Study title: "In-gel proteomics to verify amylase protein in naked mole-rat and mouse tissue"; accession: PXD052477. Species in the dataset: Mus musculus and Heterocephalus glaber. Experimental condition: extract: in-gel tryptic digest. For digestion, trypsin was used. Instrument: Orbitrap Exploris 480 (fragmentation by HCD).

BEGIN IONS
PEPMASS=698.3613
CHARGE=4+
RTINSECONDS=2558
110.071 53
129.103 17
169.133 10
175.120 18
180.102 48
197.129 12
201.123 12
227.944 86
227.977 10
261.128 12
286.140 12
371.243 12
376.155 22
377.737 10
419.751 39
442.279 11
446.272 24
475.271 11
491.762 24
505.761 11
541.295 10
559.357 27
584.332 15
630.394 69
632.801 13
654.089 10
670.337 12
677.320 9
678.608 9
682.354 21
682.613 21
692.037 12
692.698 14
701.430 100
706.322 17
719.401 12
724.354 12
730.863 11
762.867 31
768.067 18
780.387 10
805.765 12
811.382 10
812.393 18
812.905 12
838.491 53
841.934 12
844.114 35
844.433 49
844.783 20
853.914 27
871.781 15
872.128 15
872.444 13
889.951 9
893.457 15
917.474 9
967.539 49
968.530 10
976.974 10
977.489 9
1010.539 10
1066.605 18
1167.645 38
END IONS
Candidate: LM[Oxidation]DLLDRHVEDGNVTVQ[Deamidated]HAALSALR
Conf.: near certain, 99%
Elemental formula: C118H196N36O40S
Precursor mass error: +1.1 ppm
Peak assignments: {"110.071": "imm H", "175.120": "y(1)", "197.129": "b(2)-CH4SO", "201.123": "internal-VT", "261.128": "b(2)", "376.155": "b(3)", "419.751": "y(8)++", "446.272": "y(4)", "475.271": "y(9)-H2O++", "505.761": "b(8)++", "559.357": "y(5)", "584.332": "y(11)++", "630.394": "y(6)", "677.320": "b(11)++", "692.037": "y(19)+++", "701.430": "y(7)", "719.401": "y(14)++", "762.867": "b(13)++", "768.067": "y(21)+++", "805.765": "y(22)+++", "812.393": "b(14)++", "838.491": "y(8)", "844.114": "y(23)+++", "853.914": "b(15)-H2O++", "967.539": "y(9)", "976.974": "b(17)++", "1066.605": "y(10)", "1167.645": "y(11)"}